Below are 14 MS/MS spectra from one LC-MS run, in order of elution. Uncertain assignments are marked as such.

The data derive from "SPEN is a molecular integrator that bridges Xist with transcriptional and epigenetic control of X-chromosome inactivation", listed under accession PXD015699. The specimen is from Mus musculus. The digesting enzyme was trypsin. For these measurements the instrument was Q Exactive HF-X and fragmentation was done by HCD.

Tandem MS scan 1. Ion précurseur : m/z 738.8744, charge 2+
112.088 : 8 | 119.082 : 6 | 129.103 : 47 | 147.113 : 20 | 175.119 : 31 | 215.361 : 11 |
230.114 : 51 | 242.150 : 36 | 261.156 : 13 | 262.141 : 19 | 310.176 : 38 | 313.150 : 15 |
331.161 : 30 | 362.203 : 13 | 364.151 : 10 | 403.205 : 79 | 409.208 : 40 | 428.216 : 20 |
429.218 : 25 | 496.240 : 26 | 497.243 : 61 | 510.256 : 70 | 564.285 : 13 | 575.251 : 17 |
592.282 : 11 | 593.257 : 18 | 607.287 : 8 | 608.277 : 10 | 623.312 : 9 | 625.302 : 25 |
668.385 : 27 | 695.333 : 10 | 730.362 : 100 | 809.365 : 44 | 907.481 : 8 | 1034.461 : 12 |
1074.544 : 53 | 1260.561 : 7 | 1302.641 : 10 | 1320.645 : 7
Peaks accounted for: 175.119 (y1 +R) | 403.205 (y3 +NN) | 575.251 (y5 +GD) | 809.365 (y7 +PH) | 668.385 (b6) | 1074.544 (b10) | 1302.641 (b12 +NN) | 730.362 (precursor-17(2+)) | 112.088 (immonium R-17)
Match: LNGNLRPHGDNNR 0.90
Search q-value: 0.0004

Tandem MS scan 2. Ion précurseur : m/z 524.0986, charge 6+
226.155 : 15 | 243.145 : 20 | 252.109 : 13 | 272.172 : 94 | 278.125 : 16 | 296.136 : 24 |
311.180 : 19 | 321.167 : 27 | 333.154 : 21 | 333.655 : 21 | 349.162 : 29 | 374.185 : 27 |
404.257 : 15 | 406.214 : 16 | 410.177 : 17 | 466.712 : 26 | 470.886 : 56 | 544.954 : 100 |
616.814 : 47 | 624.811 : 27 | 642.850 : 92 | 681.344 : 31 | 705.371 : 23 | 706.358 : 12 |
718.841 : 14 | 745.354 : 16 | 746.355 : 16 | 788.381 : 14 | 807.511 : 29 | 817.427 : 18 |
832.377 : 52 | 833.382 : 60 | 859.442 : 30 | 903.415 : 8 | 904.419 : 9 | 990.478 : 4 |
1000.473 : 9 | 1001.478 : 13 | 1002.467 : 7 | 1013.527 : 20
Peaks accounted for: 272.172 (y2 +PR) | 642.850 (y12(2+)) | 544.954 (y16(3+)) | 243.145 (b3 +GGK) | 374.185 (b4 +M) | 616.814 (b15(2+)) | 718.841 (b17(2+) +M(+15.99)G) | 333.154 (b8-17(2+)) | 745.354 (b18-18(2+)) | 226.155 (internal-PK) | 252.109 (internal-GGH) | 349.162 (internal-PGGH)
Match: GGKMPGGPKPGGGPGM(+15.99)GAPGGHPKPPHRGGGEPR 0.50 or GGKM(+15.99)PGGPKPGGGPGMGAPGGHPKPPHRGGGEPR 0.10 or anything else 0.40
Too few site-determining ions to place the modification firmly.

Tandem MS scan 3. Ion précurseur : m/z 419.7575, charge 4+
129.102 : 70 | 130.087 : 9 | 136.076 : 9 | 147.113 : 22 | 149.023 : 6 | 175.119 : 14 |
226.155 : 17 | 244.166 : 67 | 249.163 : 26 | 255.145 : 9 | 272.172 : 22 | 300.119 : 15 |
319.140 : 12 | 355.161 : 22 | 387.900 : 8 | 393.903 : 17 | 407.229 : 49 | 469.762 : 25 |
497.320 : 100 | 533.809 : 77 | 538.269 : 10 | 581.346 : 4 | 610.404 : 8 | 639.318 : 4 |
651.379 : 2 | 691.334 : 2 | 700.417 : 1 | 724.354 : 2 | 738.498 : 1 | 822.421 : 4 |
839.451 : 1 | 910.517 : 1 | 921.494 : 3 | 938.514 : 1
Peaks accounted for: 175.119 (y1 +R) | 272.172 (y2 +P) | 497.320 (y4 +PK) | 249.163 (y4(2+)) | 610.404 (y5 +I) | 738.498 (y6 +K) | 839.451 (b8) | 938.514 (b9 +V) | 469.762 (b9(2+)) | 533.809 (b10(2+) +K) | 393.903 (b11(3+) +I) | 255.145 (y2-17) | 822.421 (b8-17) | 921.494 (b9-17) | 581.346 (b11-18(2+)) | 910.517 (a9) | 226.155 (internal-PK)
Match: RGRPAATEVKIPKPR 0.90
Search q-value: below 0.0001

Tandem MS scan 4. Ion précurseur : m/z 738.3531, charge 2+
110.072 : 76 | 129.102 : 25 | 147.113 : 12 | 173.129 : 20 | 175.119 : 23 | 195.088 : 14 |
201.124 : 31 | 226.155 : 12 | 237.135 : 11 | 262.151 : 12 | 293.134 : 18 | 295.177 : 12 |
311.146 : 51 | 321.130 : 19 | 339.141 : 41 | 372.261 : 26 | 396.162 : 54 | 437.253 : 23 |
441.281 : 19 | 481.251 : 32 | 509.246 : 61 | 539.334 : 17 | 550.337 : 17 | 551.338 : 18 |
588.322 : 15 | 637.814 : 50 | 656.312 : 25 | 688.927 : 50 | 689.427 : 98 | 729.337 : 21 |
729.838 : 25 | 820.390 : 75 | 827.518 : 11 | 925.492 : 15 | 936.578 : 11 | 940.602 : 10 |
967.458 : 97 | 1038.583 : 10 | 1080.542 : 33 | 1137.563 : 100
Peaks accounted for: 175.119 (y1 +R) | 262.151 (y2 +S) | 820.390 (y8) | 967.458 (y9 +F) | 1080.542 (y10 +L) | 1137.563 (y11 +G) | 637.814 (y12(2+) +H) | 339.141 (b4) | 396.162 (b5 +G) | 509.246 (b6 +L) | 656.312 (b7 +F) | 321.130 (b4-18) | 311.146 (a4) | 481.251 (a6) | 729.838 (precursor-17(2+)) | 195.088 (internal-HG) | 110.072 (immonium H)
Match: GGSHGLFGNSTAQSR 0.99
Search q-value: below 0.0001

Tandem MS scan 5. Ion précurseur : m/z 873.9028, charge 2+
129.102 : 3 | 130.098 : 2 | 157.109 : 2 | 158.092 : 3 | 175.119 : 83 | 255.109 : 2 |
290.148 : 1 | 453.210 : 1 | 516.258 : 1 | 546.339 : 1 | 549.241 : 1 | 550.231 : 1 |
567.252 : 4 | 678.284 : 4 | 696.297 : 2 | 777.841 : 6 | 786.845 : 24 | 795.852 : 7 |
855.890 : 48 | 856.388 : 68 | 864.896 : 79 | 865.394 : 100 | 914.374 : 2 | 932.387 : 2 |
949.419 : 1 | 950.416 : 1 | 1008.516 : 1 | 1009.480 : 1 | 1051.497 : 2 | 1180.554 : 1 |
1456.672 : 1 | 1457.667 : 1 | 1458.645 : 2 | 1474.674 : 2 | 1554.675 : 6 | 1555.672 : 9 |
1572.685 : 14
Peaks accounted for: 175.119 (y1 +R) | 290.148 (y2 +D) | 453.210 (y3 +Y) | 567.252 (y4 +N) | 696.297 (y5 +E) | 1051.497 (b9) | 1180.554 (b10 +E) | 1457.667 (b12 +NY) | 1572.685 (b13 +D) | 786.845 (b13(2+)) | 157.109 (y1-18) | 158.092 (y1-17) | 549.241 (y4-18) | 550.231 (y4-17) | 678.284 (y5-18) | 949.419 (y7-18) | 1554.675 (b13-18) | 1555.672 (b13-17) | 777.841 (b13-18(2+)) | 864.896 (precursor-18(2+)) | 865.394 (precursor-17(2+))
Match: GGFNTFRDRENYDR 0.90
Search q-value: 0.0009

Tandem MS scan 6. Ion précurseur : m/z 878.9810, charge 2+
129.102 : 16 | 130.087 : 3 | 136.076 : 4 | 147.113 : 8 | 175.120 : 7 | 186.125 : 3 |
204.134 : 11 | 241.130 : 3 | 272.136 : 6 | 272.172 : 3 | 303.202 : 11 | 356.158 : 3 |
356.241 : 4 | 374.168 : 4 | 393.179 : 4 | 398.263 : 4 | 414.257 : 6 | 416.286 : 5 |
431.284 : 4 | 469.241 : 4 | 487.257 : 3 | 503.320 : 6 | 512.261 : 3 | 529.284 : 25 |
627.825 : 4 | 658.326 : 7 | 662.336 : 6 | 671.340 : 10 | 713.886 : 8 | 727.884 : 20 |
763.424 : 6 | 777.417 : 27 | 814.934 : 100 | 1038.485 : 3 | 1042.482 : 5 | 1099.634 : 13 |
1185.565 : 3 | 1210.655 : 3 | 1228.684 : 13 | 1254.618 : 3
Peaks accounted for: 147.113 (y1 +K) | 204.134 (y2 +G) | 303.202 (y3 +V) | 416.286 (y4 +L) | 503.320 (y5 +S) | 1099.634 (y11) | 1228.684 (y12 +E) | 414.257 (b3 +TRR) | 529.284 (b4 +D) | 658.326 (b5 +E) | 1042.482 (b9) | 627.825 (b11(2+) +VL) | 671.340 (b12(2+) +S) | 727.884 (b13(2+) +L) | 777.417 (b14(2+) +V) | 129.102 (y1-18) | 130.087 (y1-17) | 186.125 (y2-18) | 241.130 (b2-17) | 512.261 (b4-17) | 662.336 (b12-18(2+)) | 272.136 (internal-RD)
Match: TRRDEPTGEVLSLVGK 0.99
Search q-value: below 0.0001

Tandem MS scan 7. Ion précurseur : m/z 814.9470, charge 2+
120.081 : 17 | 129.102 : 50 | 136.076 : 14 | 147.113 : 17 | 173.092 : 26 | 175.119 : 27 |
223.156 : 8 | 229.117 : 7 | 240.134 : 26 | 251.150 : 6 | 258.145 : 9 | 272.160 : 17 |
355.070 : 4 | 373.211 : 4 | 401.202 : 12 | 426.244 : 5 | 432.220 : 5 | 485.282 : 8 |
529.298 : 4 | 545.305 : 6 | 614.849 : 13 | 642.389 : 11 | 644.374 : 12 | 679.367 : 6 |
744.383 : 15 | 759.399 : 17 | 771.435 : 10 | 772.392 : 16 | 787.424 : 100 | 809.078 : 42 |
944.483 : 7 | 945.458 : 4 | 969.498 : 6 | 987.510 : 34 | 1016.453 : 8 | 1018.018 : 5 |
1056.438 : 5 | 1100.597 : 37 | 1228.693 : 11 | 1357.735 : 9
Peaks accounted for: 175.119 (y1 +R) | 432.220 (y3 +QE) | 545.305 (y4 +I) | 644.374 (y5 +V) | 759.399 (y6 +D) | 987.510 (y8 +EV) | 1100.597 (y9 +L) | 1228.693 (y10 +K) | 614.849 (y10(2+)) | 1357.735 (y11 +E) | 679.367 (y11(2+)) | 173.092 (b2 +TA) | 272.160 (b3 +V) | 401.202 (b4 +E) | 529.298 (b5 +K) | 642.389 (b6 +L) | 969.498 (y8-18) | 373.211 (a4) | 229.117 (internal-VE) | 240.134 (internal-EK-18) | 258.145 (internal-EK)
Match: TAVEKLEVDVIQER 0.99
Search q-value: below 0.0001

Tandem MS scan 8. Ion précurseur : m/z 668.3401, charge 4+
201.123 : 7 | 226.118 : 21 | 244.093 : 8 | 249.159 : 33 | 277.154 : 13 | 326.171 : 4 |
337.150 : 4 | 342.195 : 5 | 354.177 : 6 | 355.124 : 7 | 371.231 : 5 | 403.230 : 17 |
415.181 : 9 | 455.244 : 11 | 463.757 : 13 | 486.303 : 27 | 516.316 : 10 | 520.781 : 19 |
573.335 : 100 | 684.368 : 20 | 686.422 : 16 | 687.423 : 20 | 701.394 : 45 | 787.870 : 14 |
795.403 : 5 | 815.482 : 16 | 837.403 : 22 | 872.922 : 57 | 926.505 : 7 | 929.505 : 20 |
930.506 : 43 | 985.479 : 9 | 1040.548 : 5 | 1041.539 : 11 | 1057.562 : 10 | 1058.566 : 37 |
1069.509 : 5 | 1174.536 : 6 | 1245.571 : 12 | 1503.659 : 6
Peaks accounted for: 403.230 (y3 +LDR) | 516.316 (y4 +L) | 573.335 (y5 +G) | 701.394 (y6 +Q) | 926.505 (y8 +PQ) | 463.757 (y8(2+)) | 371.231 (b3 +IKE) | 1069.509 (b9) | 787.870 (b13(2+)) | 837.403 (b14(2+) +V) | 872.922 (b15(2+) +A) | 985.479 (b17(2+) +PQ) | 684.368 (y6-17) | 342.195 (y6-18(2+)) | 455.244 (y8-17(2+)) | 226.118 (internal-PQ) | 326.171 (internal-PLD) | 354.177 (internal-PQQ)
Match: IKEEPLDDEYDRAVAPQQGLLDR 0.90
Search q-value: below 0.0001

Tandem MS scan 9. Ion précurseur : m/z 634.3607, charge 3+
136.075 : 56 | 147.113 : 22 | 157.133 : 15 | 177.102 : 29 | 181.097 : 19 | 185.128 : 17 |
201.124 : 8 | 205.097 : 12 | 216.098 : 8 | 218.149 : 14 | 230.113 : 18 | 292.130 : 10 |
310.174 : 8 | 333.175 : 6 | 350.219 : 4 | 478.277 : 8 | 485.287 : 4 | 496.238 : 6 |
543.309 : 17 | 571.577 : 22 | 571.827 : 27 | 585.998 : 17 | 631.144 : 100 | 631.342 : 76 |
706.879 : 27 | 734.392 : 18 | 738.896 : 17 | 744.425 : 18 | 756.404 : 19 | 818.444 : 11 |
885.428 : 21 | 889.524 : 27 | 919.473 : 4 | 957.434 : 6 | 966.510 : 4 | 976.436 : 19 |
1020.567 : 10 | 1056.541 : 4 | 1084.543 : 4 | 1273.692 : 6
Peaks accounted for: 147.113 (y1 +K) | 310.174 (y2 +Y) | 889.524 (y7) | 1020.567 (y8 +M) | 1273.692 (y11 +GPV) | 744.425 (y13(2+) +LT) | 185.128 (b2 +LA) | 157.133 (a2) | 136.075 (immonium Y)
Match: LATQLTGPVMPIRNVYK 0.90
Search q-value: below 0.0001

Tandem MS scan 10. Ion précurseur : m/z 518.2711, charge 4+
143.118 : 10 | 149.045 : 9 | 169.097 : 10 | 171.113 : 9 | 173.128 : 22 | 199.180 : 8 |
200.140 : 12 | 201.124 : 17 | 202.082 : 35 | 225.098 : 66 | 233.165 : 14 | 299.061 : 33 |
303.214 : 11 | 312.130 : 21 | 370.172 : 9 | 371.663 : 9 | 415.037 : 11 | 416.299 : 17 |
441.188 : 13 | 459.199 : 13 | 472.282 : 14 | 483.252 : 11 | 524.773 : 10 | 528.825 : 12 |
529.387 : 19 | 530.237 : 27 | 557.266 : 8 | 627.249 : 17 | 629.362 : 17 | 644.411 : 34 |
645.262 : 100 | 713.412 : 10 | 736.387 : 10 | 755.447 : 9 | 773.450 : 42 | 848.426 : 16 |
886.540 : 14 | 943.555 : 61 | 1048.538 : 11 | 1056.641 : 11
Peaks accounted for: 303.214 (y2 +RK) | 416.299 (y3 +I) | 529.387 (y4 +I) | 644.411 (y5 +D) | 773.450 (y6 +E) | 886.540 (y7 +L) | 943.555 (y8 +G) | 472.282 (y8(2+)) | 1056.641 (y9 +L) | 528.825 (y9(2+)) | 629.362 (y11(2+) +SN) | 713.412 (y13(2+) +PA) | 225.098 (b2 +SH) | 312.130 (b3 +S) | 459.199 (b4 +F) | 530.237 (b5 +A) | 645.262 (b6 +D) | 371.663 (b7(2+) +P) | 200.140 (y3-17(2+)) | 755.447 (y6-18) | 441.188 (b4-18) | 627.249 (b6-18) | 143.118 (internal-LG-28) | 169.097 (internal-PA) | 171.113 (internal-LG) | 202.082 (internal-SN) | 370.172 (internal-PASN)
Match: SHSFADPASNLGLEDIIRK 0.99
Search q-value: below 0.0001

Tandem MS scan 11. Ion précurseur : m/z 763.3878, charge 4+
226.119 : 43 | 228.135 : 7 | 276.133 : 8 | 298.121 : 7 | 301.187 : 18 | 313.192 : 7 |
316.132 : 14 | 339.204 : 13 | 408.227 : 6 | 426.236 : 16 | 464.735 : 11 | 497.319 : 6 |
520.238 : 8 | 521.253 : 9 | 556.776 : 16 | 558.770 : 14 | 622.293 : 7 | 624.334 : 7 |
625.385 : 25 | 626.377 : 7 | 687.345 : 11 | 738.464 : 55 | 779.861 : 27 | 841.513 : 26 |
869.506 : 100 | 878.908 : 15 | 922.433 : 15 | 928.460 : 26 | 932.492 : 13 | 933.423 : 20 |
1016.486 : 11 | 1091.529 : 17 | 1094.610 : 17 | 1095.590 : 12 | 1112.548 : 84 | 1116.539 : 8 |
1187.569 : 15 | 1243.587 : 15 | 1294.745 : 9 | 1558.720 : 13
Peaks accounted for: 928.460 (y9) | 464.735 (y9(2+)) | 1112.548 (y11 +PS) | 556.776 (y11(2+)) | 1243.587 (y12 +M) | 622.293 (y12(2+)) | 1558.720 (y15 +PSM) | 779.861 (y15(2+)) | 520.238 (y15(3+)) | 878.908 (y17(2+) +PT) | 922.433 (y18(2+) +S) | 1091.529 (y21(2+) +PQL) | 497.319 (b4) | 625.385 (b5 +Q) | 313.192 (b5(2+)) | 738.464 (b6 +L) | 869.506 (b7 +M) | 1094.610 (b9 +PQ) | 1294.745 (b11 +LS) | 226.119 (internal-PQ) | 276.133 (internal-AGF) | 298.121 (internal-PSM-18) | 316.132 (internal-PSM) | 339.204 (internal-PQL) | 426.236 (internal-PQLS) | 624.334 (internal-PQLSPT)
Match: NRILQLMPQLSPTPSMMPSPNSHAAGFK 0.90
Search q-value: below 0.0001

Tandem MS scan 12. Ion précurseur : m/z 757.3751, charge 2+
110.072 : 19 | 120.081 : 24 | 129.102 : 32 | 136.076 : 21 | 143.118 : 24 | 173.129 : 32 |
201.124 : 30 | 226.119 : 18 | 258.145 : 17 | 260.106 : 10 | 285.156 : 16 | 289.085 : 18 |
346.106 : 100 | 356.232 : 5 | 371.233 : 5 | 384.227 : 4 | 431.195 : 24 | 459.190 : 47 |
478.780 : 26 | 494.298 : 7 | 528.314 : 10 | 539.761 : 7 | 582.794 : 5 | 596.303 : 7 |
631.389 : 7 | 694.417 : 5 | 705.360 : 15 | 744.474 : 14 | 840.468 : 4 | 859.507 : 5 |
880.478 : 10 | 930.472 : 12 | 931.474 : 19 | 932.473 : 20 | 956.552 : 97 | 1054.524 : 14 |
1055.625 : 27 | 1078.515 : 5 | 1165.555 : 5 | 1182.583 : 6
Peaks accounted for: 494.298 (y4) | 694.417 (y6 +SI) | 880.478 (y8 +GE) | 1054.524 (y10 +CA) | 1182.583 (y11 +Q) | 201.124 (b2 +SL) | 129.102 (y1-18) | 1165.555 (y11-17) | 582.794 (y11-18(2+)) | 173.129 (a2) | 120.081 (immonium F)
Match: SLMQCAGESISLFK 0.90
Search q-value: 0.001

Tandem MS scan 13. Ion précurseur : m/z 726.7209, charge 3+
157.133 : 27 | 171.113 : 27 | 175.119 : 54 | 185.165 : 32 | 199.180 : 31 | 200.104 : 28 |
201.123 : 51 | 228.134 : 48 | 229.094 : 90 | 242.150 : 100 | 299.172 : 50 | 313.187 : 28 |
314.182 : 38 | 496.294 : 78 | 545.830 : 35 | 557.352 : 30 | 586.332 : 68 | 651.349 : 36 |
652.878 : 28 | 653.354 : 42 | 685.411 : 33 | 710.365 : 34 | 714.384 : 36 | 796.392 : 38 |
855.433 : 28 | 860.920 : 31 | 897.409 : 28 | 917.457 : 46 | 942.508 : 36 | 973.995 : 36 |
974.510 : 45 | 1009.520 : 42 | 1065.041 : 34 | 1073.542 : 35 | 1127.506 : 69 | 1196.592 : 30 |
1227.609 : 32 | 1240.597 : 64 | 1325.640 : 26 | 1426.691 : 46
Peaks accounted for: 653.354 (y6) | 1196.592 (y11) | 1325.640 (y12 +E) | 1426.691 (y13 +T) | 855.433 (y16(2+) +AVI) | 242.150 (b3 +AGI)
Match: AGIVQAVITEDSDLLAFGCKK 0.90
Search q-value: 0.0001
Probably mixed in: GGNIGDGGGAADRVINQILTEMDGMSTKK, charge 4, m/z 727.11; its peaks: 229.094 (b3) | 651.349 (y6) | 1127.506 (y10) | 1240.597 (y11)

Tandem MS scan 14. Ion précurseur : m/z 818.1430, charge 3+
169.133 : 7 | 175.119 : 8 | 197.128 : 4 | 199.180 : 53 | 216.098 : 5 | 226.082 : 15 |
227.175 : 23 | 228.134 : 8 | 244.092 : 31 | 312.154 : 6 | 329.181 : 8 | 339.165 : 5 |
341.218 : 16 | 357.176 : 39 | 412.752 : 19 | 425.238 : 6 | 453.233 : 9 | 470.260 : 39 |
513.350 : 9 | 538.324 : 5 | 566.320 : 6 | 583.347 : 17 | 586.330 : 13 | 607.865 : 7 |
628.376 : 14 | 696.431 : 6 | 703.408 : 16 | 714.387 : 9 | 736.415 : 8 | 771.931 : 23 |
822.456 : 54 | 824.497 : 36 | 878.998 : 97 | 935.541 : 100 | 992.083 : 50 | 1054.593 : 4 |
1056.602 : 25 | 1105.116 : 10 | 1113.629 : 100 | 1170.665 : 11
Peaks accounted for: 175.119 (y1 +R) | 703.408 (y7) | 607.865 (y11(2+)) | 736.415 (y13(2+) +QE) | 771.931 (y14(2+) +A) | 822.456 (y15(2+) +T) | 878.998 (y16(2+) +L) | 935.541 (y17(2+) +I) | 992.083 (y18(2+) +L) | 1056.602 (y19(2+) +E) | 1113.629 (y20(2+) +N) | 227.175 (b2 +II) | 341.218 (b3 +N) | 470.260 (b4 +E) | 583.347 (b5 +L) | 696.431 (b6 +I) | 628.376 (y6-18) | 1105.116 (y20-17(2+)) | 453.233 (b4-17) | 566.320 (b5-17) | 199.180 (a2) | 216.098 (internal-NE-28) | 226.082 (internal-NE-18) | 228.134 (internal-IN) | 244.092 (internal-NE) | 329.181 (internal-GGLT) | 339.165 (internal-INE-18) | 357.176 (internal-INE)
Match: IINELILTAQEREILGGLTVTR 0.99
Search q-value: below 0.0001